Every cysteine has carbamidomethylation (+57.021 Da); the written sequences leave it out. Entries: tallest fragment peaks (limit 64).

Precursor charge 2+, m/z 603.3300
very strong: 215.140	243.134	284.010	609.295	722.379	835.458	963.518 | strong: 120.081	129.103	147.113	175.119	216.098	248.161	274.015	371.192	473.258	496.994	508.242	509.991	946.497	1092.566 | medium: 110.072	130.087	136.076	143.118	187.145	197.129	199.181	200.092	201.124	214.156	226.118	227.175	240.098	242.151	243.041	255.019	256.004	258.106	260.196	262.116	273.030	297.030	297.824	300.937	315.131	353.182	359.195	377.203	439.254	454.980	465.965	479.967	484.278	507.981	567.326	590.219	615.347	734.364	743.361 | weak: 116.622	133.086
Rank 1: LEQLLTMETK (secure, 99%)
Chemical formula: C52H92N12O18S; Calculated monoisotopic mass: 1204.6373 Da; Explained intensity: 63%; Protein: Engulfment and cell motility protein 3 (ELMO3, Q96BJ8); Location: 675-684; Taxon: Homo sapiens; Order taken from the database: none
Peak annotations: y(1)-H2O = 129.103; y(1)-NH3 = 130.087; y(1) = 147.113; int LL-CO = 199.181; int QL-CO = 214.156; a(2) = 215.140; int LL = 227.175; int QL = 242.151; b(2) = 243.134; y(2) = 248.161; b(3)-H2O = 353.182; y(3)-H2O = 359.195; b(3) = 371.192; y(3) = 377.203; y(8)-H2O^2 = 473.258; b(4) = 484.278; y(4) = 508.242; y(5) = 609.295; y(6) = 722.379; y(7) = 835.458; y(8)-NH3 = 946.497; y(8) = 963.518; y(9) = 1092.566

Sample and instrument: The origin of the sample is Homo sapiens. Fragmentation = HCD.